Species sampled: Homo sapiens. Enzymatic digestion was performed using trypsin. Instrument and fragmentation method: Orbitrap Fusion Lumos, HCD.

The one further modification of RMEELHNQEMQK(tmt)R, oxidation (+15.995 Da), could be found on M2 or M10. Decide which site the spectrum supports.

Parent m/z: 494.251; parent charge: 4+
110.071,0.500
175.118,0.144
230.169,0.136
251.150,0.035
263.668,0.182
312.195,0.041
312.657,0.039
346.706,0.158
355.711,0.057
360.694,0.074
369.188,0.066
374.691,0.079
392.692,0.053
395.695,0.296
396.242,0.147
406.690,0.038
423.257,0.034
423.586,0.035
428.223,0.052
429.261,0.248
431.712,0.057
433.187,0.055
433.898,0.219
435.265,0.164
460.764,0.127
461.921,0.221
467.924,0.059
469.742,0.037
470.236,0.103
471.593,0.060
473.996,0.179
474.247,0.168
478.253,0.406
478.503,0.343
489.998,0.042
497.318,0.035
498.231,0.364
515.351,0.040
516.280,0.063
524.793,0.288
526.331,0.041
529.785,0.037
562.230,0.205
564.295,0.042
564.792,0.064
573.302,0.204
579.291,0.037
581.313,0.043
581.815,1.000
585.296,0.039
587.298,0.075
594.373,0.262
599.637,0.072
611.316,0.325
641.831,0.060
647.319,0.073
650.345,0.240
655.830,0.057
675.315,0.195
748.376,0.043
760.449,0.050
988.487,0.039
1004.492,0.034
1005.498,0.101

RM(ox)EELHNQEMQK(tmt)R, with M2 as the site. A modification at M2 accounts for y(6)^2+ at 524.793, y(7)^2+ at 581.815 and y(8)^2+ at 650.345, whereas one at M10 does not.

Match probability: 99%
Assigned peaks:
mz,ion
581.815,y(7)^2+
110.071,imm(H)
478.253,precursor-CH4SO^4+
498.231,b(4)-CH4SO
478.503,precursor-CH4SO^4+ isotope
611.316,b(5)-CH4SO
524.793,y(6)^2+
650.345,y(8)^2+
433.898,y(8)^3+
562.230,b(4)
573.302,y(7)-NH3^2+
675.315,b(5)
396.242,y(4)^2+
175.118,y(1)
230.169,tag ion
460.764,y(5)^2+
647.319,a(5)
369.188,b(3)-CH4SO
516.280,y(6)-NH3^2+
471.593,y(9)^3+
641.831,y(8)-NH3^2+
433.187,b(3)
748.376,b(6)-CH4SO
489.998,precursor-NH3^4+
515.351,y(2)-NH3
406.690,b(6)^2+
251.150,internal LH